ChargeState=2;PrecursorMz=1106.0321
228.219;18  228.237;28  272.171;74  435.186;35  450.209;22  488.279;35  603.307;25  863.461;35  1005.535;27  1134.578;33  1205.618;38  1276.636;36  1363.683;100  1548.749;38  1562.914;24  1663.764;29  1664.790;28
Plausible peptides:
  DVYGLDGQSAAEAAFIDALER	0.99
Modified residues: none
Formula: C96H147N25O35
Theoretical neutral mass: 2210.0491 Da
Mass error: +0.2 ppm
Explained intensity: 64%
Backbone bonds with an ion: 10 of 20
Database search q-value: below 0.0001
Source protein: DNA polymerase III, delta' subunit (CCNA_01899, A0A0H3C919)
Organism: Caulobacter vibrioides
Explained peaks:
* 435.186 = b4
* 488.279 = y4
* 603.307 = y5
* 863.461 = y7
* 1005.535 = y9
* 1134.578 = y10
* 1205.618 = y11
* 1276.636 = y12
* 1363.683 = y13
* 1548.749 = y15

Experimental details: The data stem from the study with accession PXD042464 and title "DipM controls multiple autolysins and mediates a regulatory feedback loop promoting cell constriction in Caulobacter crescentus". Sample species: Caulobacter vibrioides. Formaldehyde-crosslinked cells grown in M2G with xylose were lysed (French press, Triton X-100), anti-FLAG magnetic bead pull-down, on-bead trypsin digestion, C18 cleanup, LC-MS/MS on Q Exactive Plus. Recorded for this sample: strain: NA1000 derivative; material: cells; extract: anti-FLAG co-immunoprecipitation after formaldehyde crosslinking. Digestion: trypsin. Which instrument and fragmentation? Q Exactive Plus and HCD.